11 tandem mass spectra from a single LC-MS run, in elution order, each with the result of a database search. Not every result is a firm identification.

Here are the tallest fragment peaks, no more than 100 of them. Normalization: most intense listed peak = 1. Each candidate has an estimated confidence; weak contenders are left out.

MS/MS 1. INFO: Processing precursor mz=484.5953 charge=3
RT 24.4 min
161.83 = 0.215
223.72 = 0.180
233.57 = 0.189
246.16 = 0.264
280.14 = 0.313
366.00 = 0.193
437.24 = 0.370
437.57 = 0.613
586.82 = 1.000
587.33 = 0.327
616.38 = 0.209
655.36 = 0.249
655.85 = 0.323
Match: AAHAAREELKEAR
Conf.: highly likely, 90%
PTMs: none
Chemical formula: C60H102N22O20
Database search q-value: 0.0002
Species: Mus musculus
Assigned peaks:
246.16 y2
616.38 y5
586.82 y10^2
655.36 y11^2
437.24 y11^3
280.14 b3

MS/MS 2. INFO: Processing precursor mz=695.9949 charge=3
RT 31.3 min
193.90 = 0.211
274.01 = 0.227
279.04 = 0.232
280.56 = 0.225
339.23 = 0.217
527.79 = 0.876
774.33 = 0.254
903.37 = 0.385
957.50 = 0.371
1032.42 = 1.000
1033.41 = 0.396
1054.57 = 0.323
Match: RTEEEEEEPPDAQTAAKR
Conf.: about even, 60%
Assigned peaks:
957.50 y9
1054.57 y10
527.79 y10^2
774.33 b6
903.37 b7
1032.42 b8

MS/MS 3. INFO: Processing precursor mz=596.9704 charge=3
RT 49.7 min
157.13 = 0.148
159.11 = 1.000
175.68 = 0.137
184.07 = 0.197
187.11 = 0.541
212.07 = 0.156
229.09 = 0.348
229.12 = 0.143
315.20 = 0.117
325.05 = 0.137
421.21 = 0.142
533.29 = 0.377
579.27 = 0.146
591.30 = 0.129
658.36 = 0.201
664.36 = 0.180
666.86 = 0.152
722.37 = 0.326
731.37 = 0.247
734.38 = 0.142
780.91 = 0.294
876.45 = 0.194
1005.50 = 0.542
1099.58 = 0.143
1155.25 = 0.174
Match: NNVEQDLKEKEDTVK
Conf.: highly likely, 90%
PTMs: none
Chemical formula: C74H125N21O30
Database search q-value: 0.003
Species: Mus musculus
Assigned peaks:
591.30 y5
666.86 y11^2
780.91 y13^2
229.09 b2
722.37 y12-H2O^2
212.07 b2-NH3

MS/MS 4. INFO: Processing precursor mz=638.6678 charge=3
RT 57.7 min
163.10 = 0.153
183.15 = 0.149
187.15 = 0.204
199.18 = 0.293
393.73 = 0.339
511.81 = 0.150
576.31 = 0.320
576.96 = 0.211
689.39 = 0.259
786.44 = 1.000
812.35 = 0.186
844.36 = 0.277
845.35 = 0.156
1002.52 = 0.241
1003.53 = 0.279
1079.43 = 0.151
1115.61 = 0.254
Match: LTQEQAQLSEPLGTDRK
Conf.: highly likely, 90%
PTMs: none
Chemical formula: C80H136N24O30
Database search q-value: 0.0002
Species: Mus musculus
Assigned peaks:
576.31 y5
689.39 y6
786.44 y7
393.73 y7^2
1002.52 y9
1115.61 y10
187.15 a2
1003.53 y9 13C

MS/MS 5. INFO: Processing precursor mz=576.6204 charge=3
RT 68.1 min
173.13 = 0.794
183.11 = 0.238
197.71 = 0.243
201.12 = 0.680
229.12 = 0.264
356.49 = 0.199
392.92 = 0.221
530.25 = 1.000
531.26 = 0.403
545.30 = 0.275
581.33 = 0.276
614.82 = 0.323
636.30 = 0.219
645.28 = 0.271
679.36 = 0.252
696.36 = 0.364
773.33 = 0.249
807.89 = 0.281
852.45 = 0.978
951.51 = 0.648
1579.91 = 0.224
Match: IDLDKELQQDPEER
Conf.: highly likely, 90%
PTMs: none
Chemical formula: C72H118N20O29
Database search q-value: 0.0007
Species: Mus musculus
Assigned peaks:
530.25 y4
645.28 y5
773.33 y6
807.89 y13^2
229.12 b2
696.36 b6-H2O
201.12 a2

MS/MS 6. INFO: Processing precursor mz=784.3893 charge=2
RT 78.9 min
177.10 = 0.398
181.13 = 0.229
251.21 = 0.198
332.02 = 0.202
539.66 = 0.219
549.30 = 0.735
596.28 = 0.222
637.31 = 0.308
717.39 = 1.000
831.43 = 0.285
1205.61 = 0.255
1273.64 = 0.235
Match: GFGTSSSLNPAPSAFK
Conf.: highly likely, 90%
PTMs: none
Chemical formula: C70H106N18O23
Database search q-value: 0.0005
Species: Mus musculus
Assigned peaks:
549.30 y5
717.39 y7
831.43 y8
1205.61 y12
177.10 a2

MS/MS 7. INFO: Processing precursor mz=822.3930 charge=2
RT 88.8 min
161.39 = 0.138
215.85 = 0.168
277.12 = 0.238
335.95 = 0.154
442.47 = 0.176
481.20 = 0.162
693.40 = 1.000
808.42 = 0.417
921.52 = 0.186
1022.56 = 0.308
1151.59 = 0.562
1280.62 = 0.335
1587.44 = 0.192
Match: ESFEETLDPFSSKK
Conf.: highly likely, 90%
PTMs: none
Chemical formula: C73H110N16O27
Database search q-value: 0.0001
Species: Mus musculus
Assigned peaks:
693.40 y6
808.42 y7
921.52 y8
1022.56 y9
1151.59 y10
1280.62 y11
277.12 internal FE

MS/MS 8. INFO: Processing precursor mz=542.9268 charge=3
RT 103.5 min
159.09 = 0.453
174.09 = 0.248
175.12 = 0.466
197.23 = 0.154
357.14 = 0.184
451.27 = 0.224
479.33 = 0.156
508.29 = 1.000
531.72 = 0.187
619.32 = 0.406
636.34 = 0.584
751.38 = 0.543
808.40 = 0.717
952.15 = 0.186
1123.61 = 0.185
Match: NSWGLNFGDQGYIR
Conf.: highly likely, 90%
PTMs: none
Chemical formula: C73H103N21O22
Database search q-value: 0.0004
Species: Mus musculus
Assigned peaks:
175.12 y1
451.27 y3
508.29 y4
636.34 y5
751.38 y6
808.40 y7
619.32 y5-NH3
174.09 a2
159.09 imm(W)

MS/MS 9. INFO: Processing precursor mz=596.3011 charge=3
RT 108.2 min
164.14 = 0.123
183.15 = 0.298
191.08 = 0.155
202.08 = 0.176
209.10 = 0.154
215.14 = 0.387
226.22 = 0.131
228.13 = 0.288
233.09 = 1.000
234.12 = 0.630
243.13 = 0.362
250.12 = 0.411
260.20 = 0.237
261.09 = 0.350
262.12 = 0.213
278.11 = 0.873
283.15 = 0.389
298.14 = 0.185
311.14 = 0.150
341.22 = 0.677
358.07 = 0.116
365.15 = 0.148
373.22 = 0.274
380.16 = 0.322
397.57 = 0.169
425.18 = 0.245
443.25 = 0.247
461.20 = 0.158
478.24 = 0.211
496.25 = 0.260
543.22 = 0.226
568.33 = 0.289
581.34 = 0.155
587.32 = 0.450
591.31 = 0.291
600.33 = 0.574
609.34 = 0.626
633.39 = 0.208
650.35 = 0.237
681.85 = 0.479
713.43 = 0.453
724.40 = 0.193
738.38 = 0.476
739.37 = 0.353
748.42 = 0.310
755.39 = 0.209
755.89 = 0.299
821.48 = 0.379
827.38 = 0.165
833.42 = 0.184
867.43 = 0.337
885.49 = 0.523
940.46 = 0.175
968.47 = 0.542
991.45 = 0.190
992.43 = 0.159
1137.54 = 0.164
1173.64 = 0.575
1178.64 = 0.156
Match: YNFYSNLHDIM[+15.9949]LLK
Conf.: highly likely, 90%
PTMs: oxidation on M11
Chemical formula: C83H123N19O23S
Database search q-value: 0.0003
Species: Mus musculus
Assigned peaks:
260.20 y2
748.42 y6
885.49 y7
443.25 y7^2
600.33 y10^2
681.85 y11^2
755.39 y12^2
278.11 b2
425.18 b3
821.48 y7-CH4SO
591.31 y10-H2O^2
261.09 b2-NH3
250.12 a2
365.15 internal YSN
755.89 y12^2 13C

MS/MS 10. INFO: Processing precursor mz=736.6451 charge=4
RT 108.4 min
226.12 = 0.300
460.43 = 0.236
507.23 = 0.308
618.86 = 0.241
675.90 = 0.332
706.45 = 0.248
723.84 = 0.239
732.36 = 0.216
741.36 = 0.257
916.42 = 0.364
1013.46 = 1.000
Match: ILRGPGDVVSIEILPGAAATPSGDDAQAPR
Conf.: about even, 60%
Assigned peaks:
916.42 y9
1013.46 y10
507.23 y10^2
741.36 y16^2
618.86 b12^2
732.36 y16-H2O^2
226.12 internal PGA

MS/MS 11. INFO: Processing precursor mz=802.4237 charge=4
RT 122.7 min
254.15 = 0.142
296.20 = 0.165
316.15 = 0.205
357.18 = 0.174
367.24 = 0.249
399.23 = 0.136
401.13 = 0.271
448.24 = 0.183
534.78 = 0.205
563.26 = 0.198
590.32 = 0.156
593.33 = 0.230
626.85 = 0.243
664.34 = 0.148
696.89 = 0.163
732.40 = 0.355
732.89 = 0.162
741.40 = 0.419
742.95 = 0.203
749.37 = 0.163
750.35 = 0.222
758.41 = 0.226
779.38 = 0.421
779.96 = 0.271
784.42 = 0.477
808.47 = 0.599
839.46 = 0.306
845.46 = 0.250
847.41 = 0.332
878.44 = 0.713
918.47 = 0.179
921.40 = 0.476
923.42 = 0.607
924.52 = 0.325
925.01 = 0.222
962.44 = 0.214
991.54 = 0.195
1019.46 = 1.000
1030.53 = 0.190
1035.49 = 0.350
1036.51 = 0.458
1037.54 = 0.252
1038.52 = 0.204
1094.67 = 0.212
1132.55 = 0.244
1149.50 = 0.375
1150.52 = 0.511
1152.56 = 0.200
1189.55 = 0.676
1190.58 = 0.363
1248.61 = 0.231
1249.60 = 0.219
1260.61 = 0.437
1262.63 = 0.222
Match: MKYPHLVAGALAASAPVVAVAGLGDSYQFFR
Conf.: highly likely, 90%
PTMs: none
Chemical formula: C149H228N38O39S
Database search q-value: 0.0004
Species: Mus musculus
Assigned peaks:
847.41 y6
962.44 y7
1019.46 y8
1132.55 y9
1189.55 y10
1260.61 y11
534.78 b10^2
626.85 b12^2
741.40 b15^2
839.46 b17^2
924.52 b19^2
696.89 b14-H2O^2
732.40 b15-H2O^2
732.89 b15-NH3^2
296.20 internal PVV
367.24 internal APVV

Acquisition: Taxon: Mus musculus. The peptides result from digestion with trypsin. MS/MS on Orbitrap Exploris 480, fragmentation by HCD.